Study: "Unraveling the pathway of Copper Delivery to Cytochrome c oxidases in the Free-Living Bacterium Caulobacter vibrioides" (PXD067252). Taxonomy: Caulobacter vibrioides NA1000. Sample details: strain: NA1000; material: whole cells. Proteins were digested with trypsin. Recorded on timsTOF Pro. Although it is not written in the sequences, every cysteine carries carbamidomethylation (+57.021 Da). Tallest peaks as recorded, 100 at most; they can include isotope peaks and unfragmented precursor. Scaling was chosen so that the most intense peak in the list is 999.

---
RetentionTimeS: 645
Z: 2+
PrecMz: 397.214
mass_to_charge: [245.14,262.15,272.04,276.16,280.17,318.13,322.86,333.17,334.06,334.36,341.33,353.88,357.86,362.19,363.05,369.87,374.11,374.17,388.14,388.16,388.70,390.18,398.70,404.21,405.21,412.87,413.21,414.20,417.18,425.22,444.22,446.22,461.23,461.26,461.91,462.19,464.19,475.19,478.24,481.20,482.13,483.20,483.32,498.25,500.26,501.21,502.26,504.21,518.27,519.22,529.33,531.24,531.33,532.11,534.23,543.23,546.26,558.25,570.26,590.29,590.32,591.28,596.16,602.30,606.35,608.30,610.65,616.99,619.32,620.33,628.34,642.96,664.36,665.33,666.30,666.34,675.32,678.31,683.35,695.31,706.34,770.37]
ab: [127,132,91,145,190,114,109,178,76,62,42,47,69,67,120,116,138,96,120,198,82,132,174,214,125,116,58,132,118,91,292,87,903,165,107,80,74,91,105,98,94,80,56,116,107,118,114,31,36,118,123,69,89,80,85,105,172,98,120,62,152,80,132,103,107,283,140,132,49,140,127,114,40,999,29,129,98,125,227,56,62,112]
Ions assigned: 276.16 -> y2 +EK | 404.21 -> y4 +AG | 461.23 -> y5 +G | 608.30 -> y6 +F | 665.33 -> y7 +G | 333.17 -> y7++ | 461.26 -> b5 | 518.27 -> b6 +G | 590.29 -> y6-H2O | 591.28 -> y6-NH3 | 444.22 -> b5-NH3 | 500.26 -> b6-H2O | 388.70 -> precursor-NH3++ | 405.21 -> y4 isotope
Leading candidate: KGFGAGEK (prob. 99%)
PTMs: none
Theoretical neutral mass: 792.4130 Da
Intensity explained: 34%
Bonds covered: 6 of 7
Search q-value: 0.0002
Order not shown by the fragments: E7-K8